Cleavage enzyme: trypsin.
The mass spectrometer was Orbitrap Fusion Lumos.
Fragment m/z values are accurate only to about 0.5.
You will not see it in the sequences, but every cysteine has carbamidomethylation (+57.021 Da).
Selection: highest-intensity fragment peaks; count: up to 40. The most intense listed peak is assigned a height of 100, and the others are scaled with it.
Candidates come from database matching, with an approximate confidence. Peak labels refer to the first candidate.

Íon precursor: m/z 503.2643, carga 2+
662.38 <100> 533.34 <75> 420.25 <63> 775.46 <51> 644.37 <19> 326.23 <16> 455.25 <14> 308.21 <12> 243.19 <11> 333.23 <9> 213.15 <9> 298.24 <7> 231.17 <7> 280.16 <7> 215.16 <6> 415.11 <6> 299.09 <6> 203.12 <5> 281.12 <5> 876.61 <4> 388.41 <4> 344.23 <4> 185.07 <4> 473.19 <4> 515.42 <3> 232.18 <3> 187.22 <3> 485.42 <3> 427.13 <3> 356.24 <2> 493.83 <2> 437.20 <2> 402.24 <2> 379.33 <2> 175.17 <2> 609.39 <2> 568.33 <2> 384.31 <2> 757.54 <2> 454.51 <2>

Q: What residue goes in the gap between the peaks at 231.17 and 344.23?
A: gap=113.06; residue=leucine or isoleucine (L/I); residue mass=113.08

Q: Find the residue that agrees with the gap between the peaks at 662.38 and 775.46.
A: A gap of 113.08 fits leucine or isoleucine (L/I), residue mass 113.08.

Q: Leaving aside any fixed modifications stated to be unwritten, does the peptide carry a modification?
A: Nope.

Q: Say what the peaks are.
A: 175.17 = y1 +R | 232.18 = y2 +G | 333.23 = y3 +T | 420.25 = y4 +S | 533.34 = y5 +L | 662.38 = y6 +E | 775.46 = y7 +I | 388.41 = y7²⁺ | 876.61 = y8 +T | 231.17 = b2 +ET | 344.23 = b3 +I | 473.19 = b4 +E | 215.16 = y2-NH3 | 402.24 = y4-H2O | 515.42 = y5-H2O | 644.37 = y6-H2O | 213.15 = b2-H2O | 326.23 = b3-H2O | 455.25 = b4-H2O | 568.33 = b5-H2O | 203.12 = a2

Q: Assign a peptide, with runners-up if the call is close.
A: ETIELSTGR
Est. probability: 0.99

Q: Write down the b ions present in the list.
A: b2, b3 and b4.

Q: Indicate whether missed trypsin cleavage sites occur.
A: It has none.

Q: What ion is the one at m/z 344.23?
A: The ion observed at m/z 344.23 is b3. It represents the first 3 residues (ETI), charge 1+.